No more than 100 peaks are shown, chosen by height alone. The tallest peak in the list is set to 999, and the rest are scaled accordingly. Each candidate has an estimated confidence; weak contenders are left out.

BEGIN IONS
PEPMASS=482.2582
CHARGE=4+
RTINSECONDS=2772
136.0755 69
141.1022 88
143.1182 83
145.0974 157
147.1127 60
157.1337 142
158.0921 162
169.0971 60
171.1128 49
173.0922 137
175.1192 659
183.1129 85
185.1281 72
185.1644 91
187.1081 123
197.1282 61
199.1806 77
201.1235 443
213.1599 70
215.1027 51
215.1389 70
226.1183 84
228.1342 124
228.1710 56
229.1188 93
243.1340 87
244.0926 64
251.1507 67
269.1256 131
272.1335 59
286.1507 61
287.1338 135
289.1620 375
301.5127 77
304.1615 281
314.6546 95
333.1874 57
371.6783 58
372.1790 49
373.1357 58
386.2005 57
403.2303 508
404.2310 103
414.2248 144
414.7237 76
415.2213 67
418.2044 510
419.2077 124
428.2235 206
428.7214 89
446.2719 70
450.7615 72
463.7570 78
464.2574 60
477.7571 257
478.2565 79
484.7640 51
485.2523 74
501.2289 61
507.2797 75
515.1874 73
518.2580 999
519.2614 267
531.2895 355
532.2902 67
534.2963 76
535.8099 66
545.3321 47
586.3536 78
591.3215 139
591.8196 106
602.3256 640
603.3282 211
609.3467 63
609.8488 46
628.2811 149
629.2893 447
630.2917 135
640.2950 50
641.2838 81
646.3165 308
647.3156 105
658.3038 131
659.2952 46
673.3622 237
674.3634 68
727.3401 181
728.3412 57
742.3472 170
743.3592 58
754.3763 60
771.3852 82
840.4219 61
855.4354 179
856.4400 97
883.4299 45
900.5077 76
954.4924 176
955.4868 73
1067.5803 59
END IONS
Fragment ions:
y1	175.1192
y2	304.1615
y3	403.2303
y4	518.2580
y5	646.3165
b2	228.1710
b6	742.3472
b6++	371.6783
b7	855.4354
b7++	428.2235
b8	954.4924
b8++	477.7571
b9	1067.5803
b9++	534.2963
b10++	591.3215
y1-NH3	158.0921
y2-H2O	286.1507
y2-NH3	287.1338
y3-NH3	386.2005
y4-NH3	501.2289
y5-NH3	629.2893
y5-H2O++	314.6546
LV-CO internal	185.1644
DV-CO internal	187.1081
VE-CO internal	201.1235
LV internal	213.1599
DV internal	215.1027
LN internal	228.1342
VE internal	229.1188
QD internal	244.0926
HL internal	251.1507
DFDH internal	515.1874
b6++ M+1	372.1790
y3 M+1	404.2310
b7++ M+1	428.7214
b8++ M+1	478.2565
y4 M+1	519.2614
b10++ M+1	591.8196
y5-NH3 M+1	630.2917
y5 M+1	647.3156
b7 M+1	856.4400
Putative peptide: VKDFDHLVLNVQDVER
Probability: 99%
Formula: C85H136N24O27; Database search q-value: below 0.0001; Protein's organism: Streptomyces peucetius; Observed mass: 1925.004 Da; Residues whose order the peaks leave open: V1-K2, D3-H6

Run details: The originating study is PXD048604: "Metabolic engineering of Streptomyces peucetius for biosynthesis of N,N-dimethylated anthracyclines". Taxon: Streptomyces peucetius subsp. caesius. The peptides result from digestion with trypsin. Instrument used: Q Exactive HF. Fragmentation used: HCD.